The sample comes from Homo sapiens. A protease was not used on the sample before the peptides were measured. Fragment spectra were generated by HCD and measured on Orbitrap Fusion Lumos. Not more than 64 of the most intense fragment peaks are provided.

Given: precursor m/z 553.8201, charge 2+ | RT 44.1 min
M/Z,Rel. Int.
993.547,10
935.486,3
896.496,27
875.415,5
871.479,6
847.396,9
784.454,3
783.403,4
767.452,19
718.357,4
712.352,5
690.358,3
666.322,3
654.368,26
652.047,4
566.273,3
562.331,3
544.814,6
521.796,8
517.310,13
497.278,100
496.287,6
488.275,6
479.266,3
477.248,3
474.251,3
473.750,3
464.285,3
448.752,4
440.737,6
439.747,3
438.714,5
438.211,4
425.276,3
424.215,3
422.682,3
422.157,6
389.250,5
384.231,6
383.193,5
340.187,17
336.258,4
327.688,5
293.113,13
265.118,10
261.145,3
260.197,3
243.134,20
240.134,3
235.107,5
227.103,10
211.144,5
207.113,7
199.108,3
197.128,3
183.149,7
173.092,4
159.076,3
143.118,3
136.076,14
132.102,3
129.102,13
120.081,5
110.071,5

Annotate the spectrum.
132.102 → y1 +I
389.250 → y3 +RT
517.310 → y4 +Q
654.368 → y5 +H
327.688 → y5++
767.452 → y6 +L
384.231 → y6++
896.496 → y7 +E
448.752 → y7++
993.547 → y8 +P
497.278 → y8++
211.144 → b2 +LP
340.187 → b3 +E
488.275 → b8++
439.747 → y7-H2O++
479.266 → b8-H2O++
183.149 → a2
544.814 → precursor-H2O++
199.108 → int PE-CO
227.103 → int PE
243.134 → int EL
477.248 → int PELH
110.071 → imm H

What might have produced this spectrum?
LPELHQRTI
How sure: 99%

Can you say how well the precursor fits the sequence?
The calculated value is m/z 553.8195, and the resulting error is +1.1 ppm.